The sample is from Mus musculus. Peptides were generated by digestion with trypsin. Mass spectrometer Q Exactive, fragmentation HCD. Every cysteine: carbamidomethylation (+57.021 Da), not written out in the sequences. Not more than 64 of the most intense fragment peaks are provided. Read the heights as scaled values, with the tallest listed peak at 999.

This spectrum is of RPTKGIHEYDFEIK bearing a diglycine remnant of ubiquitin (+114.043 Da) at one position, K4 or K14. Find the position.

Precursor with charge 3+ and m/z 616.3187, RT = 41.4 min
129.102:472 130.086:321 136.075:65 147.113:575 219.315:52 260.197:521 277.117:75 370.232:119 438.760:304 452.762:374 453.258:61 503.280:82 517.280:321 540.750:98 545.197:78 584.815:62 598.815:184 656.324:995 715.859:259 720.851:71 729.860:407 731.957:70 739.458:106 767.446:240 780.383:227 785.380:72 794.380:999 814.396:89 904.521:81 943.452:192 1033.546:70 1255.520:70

The evidence from y1+ at 147.113, b10++ at 656.324 and b12++ at 794.380 fits K4 and not K14. The modification is on K4: RPTK(+114.04)GIHEYDFEIK.

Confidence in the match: very high
Fragment assignments: y1-H2O+ 129.102, y1-NH3+ 130.086, Imm-Y 136.075, y1+ 147.113, y2+ 260.197, internal FE 277.117, b7++ 452.762, b8++ 517.280, y8++ 540.750, internal HEYD 545.197, b9++ 598.815, b10++ 656.324, b11-H2O++ 720.851, b11++ 729.860, a6+ 739.458, b6+ 767.446, b12-H2O++ 785.380, b12++ 794.380, y6+ 814.396, b7+ 904.521, y7+ 943.452, b8+ 1033.546